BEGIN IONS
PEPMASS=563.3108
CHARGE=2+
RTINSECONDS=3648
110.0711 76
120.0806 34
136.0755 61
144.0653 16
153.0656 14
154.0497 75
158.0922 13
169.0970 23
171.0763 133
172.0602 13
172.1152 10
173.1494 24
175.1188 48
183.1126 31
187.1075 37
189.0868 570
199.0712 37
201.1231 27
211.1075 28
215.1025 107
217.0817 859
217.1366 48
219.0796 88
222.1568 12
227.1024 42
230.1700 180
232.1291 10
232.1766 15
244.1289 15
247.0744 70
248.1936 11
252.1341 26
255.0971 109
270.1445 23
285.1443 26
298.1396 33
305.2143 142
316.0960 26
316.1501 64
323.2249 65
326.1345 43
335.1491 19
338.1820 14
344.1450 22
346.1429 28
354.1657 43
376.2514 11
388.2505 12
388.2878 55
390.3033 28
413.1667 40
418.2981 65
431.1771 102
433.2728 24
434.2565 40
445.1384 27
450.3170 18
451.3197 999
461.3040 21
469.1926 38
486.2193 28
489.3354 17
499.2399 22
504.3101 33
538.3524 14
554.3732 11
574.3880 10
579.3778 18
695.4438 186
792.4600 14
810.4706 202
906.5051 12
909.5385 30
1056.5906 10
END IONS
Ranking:
1. SEVDMLK(tmtpro) 80%
2. another sequence or form 20%
Measured neutral mass: 1124.607 Da
Peak assignments: int(VD-CO) = 187.1075, a2 = 189.0868, b2-H2O = 199.0712, int(VD) = 215.1025, b2 = 217.0817, int(DM-CO) = 219.0796, int(DM) = 247.0744, b3-H2O = 298.1396, tag ion = 305.2143, b3 = 316.1501, int(EVD-H2O) = 326.1345, int(EVD) = 344.1450, int(VDM) = 346.1429, b4-H2O = 413.1667, b4 = 431.1771, y1 = 451.3197, y3 = 695.4438, y4-H2O = 792.4600, y4 = 810.4706, y5 = 909.5385

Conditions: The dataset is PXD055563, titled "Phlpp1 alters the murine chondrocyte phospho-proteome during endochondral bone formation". organism=Mus musculus. Sample conditions: material: chondrocytes; extract: total protein (unenriched); fraction: 01. Proteins were cut into peptides with trypsin. The mass spectrometer used for acquisition was Orbitrap Fusion Lumos.